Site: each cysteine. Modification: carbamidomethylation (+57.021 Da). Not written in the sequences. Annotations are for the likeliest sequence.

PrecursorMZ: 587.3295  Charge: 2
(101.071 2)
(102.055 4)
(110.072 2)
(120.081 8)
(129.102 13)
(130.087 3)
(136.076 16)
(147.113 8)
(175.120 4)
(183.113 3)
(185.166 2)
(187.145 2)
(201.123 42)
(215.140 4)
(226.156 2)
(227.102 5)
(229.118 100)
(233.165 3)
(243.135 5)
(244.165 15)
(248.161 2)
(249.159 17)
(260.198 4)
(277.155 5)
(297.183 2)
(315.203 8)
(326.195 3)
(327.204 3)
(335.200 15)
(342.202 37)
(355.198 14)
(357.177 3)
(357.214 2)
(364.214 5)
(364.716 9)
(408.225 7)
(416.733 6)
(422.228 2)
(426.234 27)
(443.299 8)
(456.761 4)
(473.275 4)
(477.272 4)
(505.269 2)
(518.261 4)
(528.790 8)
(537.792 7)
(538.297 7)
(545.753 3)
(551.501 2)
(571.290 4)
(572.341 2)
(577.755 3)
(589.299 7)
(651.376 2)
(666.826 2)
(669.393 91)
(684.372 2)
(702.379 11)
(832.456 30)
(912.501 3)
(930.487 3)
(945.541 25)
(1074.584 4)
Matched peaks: 147.113 [y1]; 244.165 [y2]; 315.203 [y3]; 443.299 [y4]; 572.341 [y5]; 669.393 [y6]; 335.200 [y6++]; 832.456 [y7]; 416.733 [y7++]; 945.541 [y8]; 473.275 [y8++]; 1074.584 [y9]; 537.792 [y9++]; 229.118 [b2]; 342.202 [b3]; 505.269 [b4]; 930.487 [b8]; 129.102 [y1-H2O]; 130.087 [y1-NH3]; 226.156 [y2-H2O]; 651.376 [y6-H2O]; 326.195 [y6-H2O++]; 528.790 [y9-H2O++]; 201.123 [a2]; 477.272 [a4]; 215.140 [int EL-CO]; 227.102 [int PE]; 243.135 [int EL]; 249.159 [int LY-CO]; 277.155 [int LY]; 355.198 [int PEK]; 426.234 [int PEKA]; 518.261 [int YPEK]; 102.055 [imm(E)]; 136.076 [imm(Y)]; 538.297 [y9++ iso1]
Candidates:
1) VELYPEKAPK [very strong]
Mods: none
Formula: C55H88N12O16
Theoretical neutral mass: 1172.6441 Da
Precursor mass error: +0.3 ppm
Share of listed intensity explained: 84%
Bonds covered: 9 of 9
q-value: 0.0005
Species: Burkholderia thailandensis
Measured neutral mass: 1172.644 Da

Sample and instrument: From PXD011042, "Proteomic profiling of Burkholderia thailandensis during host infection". Species listed for the study: Homo sapiens and Burkholderia thailandensis. The study applies BONCAT labelling (azidonorleucine incorporated through an engineered methionyl-tRNA synthetase, then biotin click chemistry and streptavidin enrichment) to Burkholderia thailandensis. It profiles the bacterial proteome during infection of A549 human lung epithelial cells and compares it with bacterial monoculture in LB. Input lysates and enriched eluates were analysed, with three biological replicates per condition for the quantitative comparison. Experimental condition: extract: total lysate (input); fraction: gel band 9. The protein sample was treated with trypsin for digestion. Spectra from Q Exactive.